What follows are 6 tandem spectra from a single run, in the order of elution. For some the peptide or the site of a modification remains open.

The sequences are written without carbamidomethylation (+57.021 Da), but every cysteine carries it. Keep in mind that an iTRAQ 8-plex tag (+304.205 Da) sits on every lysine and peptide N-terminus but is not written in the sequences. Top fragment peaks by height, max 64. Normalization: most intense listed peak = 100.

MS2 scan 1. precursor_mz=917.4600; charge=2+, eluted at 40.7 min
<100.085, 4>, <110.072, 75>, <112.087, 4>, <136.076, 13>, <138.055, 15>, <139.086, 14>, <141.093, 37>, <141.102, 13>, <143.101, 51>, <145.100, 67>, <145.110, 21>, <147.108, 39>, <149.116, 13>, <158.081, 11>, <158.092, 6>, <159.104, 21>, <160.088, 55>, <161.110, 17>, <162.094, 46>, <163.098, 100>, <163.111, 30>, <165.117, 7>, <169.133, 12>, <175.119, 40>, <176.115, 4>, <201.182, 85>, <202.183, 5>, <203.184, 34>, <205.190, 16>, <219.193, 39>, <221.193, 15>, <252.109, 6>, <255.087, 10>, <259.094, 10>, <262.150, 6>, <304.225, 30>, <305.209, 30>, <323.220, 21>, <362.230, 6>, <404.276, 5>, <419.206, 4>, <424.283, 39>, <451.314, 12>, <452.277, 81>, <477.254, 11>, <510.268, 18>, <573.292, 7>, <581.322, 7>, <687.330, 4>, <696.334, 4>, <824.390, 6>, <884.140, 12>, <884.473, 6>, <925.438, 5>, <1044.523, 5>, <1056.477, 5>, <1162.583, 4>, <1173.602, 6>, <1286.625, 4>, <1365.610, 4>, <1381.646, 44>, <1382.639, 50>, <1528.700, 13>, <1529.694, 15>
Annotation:
m/z 175.119: y1
m/z 573.292: y4
m/z 687.330: y5
m/z 824.390: y6
m/z 925.438: y7
m/z 1056.477: y8
m/z 1381.646: y11
m/z 452.277: b1
m/z 158.092: y1-NH3
m/z 419.206: y3-NH3
m/z 424.283: a1
m/z 110.072: Imm-H
m/z 112.087: Imm-R-NH3
m/z 1382.639: y11 M+1
Candidate: FPVEMTHNHNFR isolated at M+1
Certainty: confident
Backbone bonds with an ion: 7 of 11
Residues whose order the peaks leave open: P2-E4, H9-F11

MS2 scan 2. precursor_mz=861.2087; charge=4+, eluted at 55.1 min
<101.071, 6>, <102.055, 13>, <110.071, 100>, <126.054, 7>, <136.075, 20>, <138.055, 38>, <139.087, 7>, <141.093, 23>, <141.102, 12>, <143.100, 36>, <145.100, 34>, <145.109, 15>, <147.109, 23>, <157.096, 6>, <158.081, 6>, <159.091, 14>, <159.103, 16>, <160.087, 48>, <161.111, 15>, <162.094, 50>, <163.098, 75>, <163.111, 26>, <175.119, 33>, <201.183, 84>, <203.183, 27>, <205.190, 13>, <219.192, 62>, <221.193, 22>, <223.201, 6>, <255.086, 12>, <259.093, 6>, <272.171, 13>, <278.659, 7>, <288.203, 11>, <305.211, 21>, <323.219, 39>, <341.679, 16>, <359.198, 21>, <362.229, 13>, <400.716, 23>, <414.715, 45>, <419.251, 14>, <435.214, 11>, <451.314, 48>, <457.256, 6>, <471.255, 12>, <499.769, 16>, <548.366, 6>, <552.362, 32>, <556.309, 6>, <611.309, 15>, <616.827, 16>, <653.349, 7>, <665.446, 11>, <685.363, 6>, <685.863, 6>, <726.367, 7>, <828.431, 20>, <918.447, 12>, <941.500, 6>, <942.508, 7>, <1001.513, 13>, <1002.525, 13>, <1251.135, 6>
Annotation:
m/z 451.314: y1
m/z 552.362: y2
m/z 665.446: y3
m/z 1001.513: y14^2
m/z 362.229: b1
m/z 419.251: b2
m/z 556.309: b3
m/z 278.659: b3^2
m/z 828.431: b6
m/z 414.715: b6^2
m/z 941.500: b7
m/z 471.255: b7^2
m/z 499.769: b8^2
m/z 341.679: b5-H2O^2
m/z 101.071: Imm-Q
m/z 102.055: Imm-E
m/z 110.071: Imm-H
m/z 305.211: intact tag
m/z 942.508: b7 M+1
Candidate: GGHSGQLGPSSVAPSFRPEDELEHLTK isolated at M+1
Certainty: probable
Backbone bonds with an ion: 10 of 26
Residues whose order the peaks leave open: S4-Q6, P9-A13, P14-H24

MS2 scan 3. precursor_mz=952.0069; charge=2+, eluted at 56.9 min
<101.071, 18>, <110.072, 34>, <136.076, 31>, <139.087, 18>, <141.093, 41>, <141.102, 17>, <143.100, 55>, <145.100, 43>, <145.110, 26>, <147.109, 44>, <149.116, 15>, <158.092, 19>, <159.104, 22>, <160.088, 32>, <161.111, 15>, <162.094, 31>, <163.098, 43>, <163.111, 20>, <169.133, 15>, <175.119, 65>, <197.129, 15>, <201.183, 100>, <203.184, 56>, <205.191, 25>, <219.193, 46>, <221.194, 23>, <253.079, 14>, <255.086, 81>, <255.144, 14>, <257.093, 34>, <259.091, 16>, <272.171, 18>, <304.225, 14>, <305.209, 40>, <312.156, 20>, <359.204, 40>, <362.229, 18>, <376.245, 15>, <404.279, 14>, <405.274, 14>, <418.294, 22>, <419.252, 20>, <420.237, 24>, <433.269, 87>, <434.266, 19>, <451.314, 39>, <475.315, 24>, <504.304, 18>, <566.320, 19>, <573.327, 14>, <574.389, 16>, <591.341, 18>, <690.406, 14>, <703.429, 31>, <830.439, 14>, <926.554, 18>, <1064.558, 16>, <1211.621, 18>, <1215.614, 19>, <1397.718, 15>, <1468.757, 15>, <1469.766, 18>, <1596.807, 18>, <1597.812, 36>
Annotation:
m/z 175.119: y1
m/z 830.439: y9
m/z 1064.558: y11
m/z 1211.621: y12
m/z 1397.718: y14
m/z 1468.757: y15
m/z 433.269: b1
m/z 504.304: b2
m/z 591.341: b3
m/z 690.406: b4
m/z 158.092: y1-NH3
m/z 573.327: b3-H2O
m/z 405.274: a1
m/z 101.071: Imm-Q
m/z 1469.766: y15 M+1
Candidate: QASVFSFGLGAQAASR isolated at M+2
Certainty: likely

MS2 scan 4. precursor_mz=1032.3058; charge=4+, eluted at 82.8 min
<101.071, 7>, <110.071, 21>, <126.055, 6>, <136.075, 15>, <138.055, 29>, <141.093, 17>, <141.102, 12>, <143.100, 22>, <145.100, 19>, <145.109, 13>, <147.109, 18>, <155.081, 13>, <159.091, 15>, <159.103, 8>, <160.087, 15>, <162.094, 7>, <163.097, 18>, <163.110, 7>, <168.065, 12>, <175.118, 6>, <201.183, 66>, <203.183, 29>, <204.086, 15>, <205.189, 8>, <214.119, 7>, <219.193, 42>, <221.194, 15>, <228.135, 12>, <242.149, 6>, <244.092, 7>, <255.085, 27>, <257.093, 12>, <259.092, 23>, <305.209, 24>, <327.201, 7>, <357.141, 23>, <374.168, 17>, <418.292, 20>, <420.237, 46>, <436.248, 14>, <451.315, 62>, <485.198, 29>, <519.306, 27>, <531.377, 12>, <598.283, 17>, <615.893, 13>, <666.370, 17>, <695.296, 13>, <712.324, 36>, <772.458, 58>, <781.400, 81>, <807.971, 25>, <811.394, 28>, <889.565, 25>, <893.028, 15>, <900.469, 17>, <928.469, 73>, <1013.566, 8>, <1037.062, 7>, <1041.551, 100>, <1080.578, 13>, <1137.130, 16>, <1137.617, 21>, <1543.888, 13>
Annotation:
m/z 451.315: y1
m/z 615.893: y9^2
m/z 1543.888: y12
m/z 772.458: y12^2
m/z 807.971: y13^2
m/z 893.028: y15^2
m/z 1037.062: y17^2
m/z 1080.578: y18^2
m/z 1137.130: y19^2
m/z 420.237: b1
m/z 519.306: b2
m/z 666.370: b3
m/z 781.400: b4
m/z 928.469: b5
m/z 1041.551: b6
m/z 900.469: a5
m/z 242.149: internal GLA
m/z 327.201: internal LNV
m/z 357.141: internal PGSD
m/z 485.198: internal PGSDQ
m/z 598.283: internal PGSDQL
m/z 101.071: Imm-Q
m/z 305.209: intact tag
Candidate: DVFDFIPGSDQLNVISCQGLAPSQ(deam)GRPGLSLVK isolated at M+2
Certainty: probable
Backbone bonds with an ion: 14 of 32
Residues whose order the peaks leave open: P7-V14, C17-Q18, G19-L20, P22-Q24, G25-V32

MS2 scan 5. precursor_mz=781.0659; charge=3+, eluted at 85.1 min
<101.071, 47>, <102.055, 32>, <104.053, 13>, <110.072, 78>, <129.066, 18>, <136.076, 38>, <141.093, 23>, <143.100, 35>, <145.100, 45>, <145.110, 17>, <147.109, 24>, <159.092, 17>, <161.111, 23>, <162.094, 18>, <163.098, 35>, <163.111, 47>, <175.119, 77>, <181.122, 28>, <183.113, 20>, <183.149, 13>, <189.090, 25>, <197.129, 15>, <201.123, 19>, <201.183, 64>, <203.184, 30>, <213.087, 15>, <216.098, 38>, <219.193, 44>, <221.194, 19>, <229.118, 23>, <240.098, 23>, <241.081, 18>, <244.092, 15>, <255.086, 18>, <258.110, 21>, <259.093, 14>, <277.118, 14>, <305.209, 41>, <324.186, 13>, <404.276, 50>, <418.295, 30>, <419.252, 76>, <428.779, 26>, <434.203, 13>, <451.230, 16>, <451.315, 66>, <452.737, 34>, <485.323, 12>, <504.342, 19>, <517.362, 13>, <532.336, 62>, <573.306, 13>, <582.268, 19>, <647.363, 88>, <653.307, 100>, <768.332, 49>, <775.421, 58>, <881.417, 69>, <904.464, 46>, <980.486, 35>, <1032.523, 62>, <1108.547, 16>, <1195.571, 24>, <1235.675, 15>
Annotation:
m/z 175.119: y1
m/z 451.230: y3
m/z 582.268: y4
m/z 653.307: y5
m/z 768.332: y6
m/z 881.417: y7
m/z 980.486: y8
m/z 1108.547: y9
m/z 1195.571: y10
m/z 419.252: b1
m/z 532.336: b2
m/z 647.363: b3
m/z 775.421: b4
m/z 904.464: b5
m/z 1032.523: b6
m/z 434.203: y3-NH3
m/z 504.342: a2
m/z 101.071: Imm-Q
m/z 102.055: Imm-E
m/z 104.053: Imm-M
Candidate: NLDQEQLSQVLDAMFER isolated at M+1
Certainty: confident
Backbone bonds with an ion: 15 of 16
Residues whose order the peaks leave open: F15-E16

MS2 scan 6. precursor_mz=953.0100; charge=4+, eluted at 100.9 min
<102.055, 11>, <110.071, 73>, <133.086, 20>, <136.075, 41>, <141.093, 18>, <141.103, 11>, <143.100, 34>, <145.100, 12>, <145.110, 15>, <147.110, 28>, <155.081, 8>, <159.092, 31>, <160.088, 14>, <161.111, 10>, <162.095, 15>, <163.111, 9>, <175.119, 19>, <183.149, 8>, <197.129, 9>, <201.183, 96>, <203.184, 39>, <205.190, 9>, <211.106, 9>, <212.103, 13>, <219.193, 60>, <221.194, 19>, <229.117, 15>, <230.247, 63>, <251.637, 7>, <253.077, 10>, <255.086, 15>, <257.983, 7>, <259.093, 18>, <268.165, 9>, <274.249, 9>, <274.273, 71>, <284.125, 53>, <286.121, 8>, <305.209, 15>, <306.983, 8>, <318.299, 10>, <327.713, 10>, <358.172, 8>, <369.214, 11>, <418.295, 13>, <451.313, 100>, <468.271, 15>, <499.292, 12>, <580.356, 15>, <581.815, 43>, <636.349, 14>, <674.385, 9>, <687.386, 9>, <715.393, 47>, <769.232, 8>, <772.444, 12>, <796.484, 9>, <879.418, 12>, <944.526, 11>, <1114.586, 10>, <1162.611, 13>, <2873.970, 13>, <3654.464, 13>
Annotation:
m/z 451.313: y1
m/z 499.292: b2
m/z 636.349: b3
m/z 581.815: b8^2
m/z 715.393: b11^2
m/z 268.165: internal PLG
m/z 284.125: internal PAD
m/z 110.071: Imm-H
m/z 305.209: intact tag
Candidate: GHHVAQLDPLGILDADLDSSVPADIISSTDK isolated at M+1
Certainty: possible

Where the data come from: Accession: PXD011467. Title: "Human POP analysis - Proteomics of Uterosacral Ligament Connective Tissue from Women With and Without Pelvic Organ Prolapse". The sample analysed here came from Homo sapiens. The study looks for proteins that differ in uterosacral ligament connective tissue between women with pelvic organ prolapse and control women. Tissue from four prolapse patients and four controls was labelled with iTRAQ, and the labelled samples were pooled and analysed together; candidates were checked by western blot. Sample details: material: uterosacral ligament connective tissue. Protein digestion was performed with trypsin. These spectra were measured on Q Exactive.